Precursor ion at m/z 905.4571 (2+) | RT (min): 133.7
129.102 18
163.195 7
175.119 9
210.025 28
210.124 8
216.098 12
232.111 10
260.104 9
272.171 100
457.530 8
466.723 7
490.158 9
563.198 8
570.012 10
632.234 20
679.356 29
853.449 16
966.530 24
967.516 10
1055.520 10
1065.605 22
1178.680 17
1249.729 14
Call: C[Carbamidomethyl]VDDAAIVLGALAGPDPR
Match probability: 90%
PTMs: carbamidomethylation on C1; Calculated monoisotopic mass: 1808.9091 Da; Species: Homo sapiens; Order not shown by the fragments: C1-V2, G10-D16
Peak annotations: 175.119 = y1; 272.171 = y2; 853.449 = y9; 966.530 = y10; 1065.605 = y11; 1178.680 = y12; 1249.729 = y13; 260.104 = b2; 490.158 = b4; 632.234 = b6; 232.111 = a2

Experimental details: The study covers Homo sapiens and Mus musculus. The protease here was trypsin. Spectrometer: Q Exactive.